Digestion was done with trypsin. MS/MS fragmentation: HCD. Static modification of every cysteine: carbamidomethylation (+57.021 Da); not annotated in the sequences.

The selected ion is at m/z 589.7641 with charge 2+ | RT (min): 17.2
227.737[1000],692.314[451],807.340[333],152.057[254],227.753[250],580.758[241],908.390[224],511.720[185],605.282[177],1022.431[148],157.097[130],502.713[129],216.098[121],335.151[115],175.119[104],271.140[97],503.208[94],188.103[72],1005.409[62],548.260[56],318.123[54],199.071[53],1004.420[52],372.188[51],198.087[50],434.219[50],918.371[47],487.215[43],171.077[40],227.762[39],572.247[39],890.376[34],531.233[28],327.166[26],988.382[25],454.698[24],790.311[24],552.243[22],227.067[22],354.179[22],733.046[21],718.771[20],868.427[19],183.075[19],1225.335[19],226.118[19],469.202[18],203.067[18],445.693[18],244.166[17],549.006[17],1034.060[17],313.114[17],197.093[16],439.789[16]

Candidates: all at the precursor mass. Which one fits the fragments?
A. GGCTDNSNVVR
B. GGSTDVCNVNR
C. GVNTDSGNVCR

It's C: GVNTDSGNVCR.

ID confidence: confident, 99%
Peaks accounted for:
| m/z | ion |
|---|---|
| 157.097 | b(2) |
| 175.119 | y(1) |
| 188.103 | internal NT-CO |
| 198.087 | internal NT-H2O |
| 203.067 | internal DS |
| 216.098 | internal NT |
| 271.140 | b(3) |
| 318.123 | y(2)-NH3 |
| 335.151 | y(2) |
| 354.179 | b(4)-H2O |
| 372.188 | b(4) |
| 434.219 | y(3) |
| 445.693 | y(8)-H2O++ |
| 454.698 | y(8)++ |
| 469.202 | b(5)-H2O |
| 487.215 | b(5) |
| 502.713 | y(9)-H2O++ |
| 503.208 | y(9)-NH3++ |
| 511.720 | y(9)++ |
| 531.233 | y(4)-NH3 |
| 548.260 | y(4) |
| 552.243 | y(10)-H2O++ |
| 580.758 | parent-H2O++ |
| 605.282 | y(5) |
| 692.314 | y(6) |
| 790.311 | y(7)-NH3 |
| 807.340 | y(7) |
| 890.376 | y(8)-H2O |
| 908.390 | y(8) |
| 1005.409 | y(9)-NH3 |
| 1022.431 | y(9) |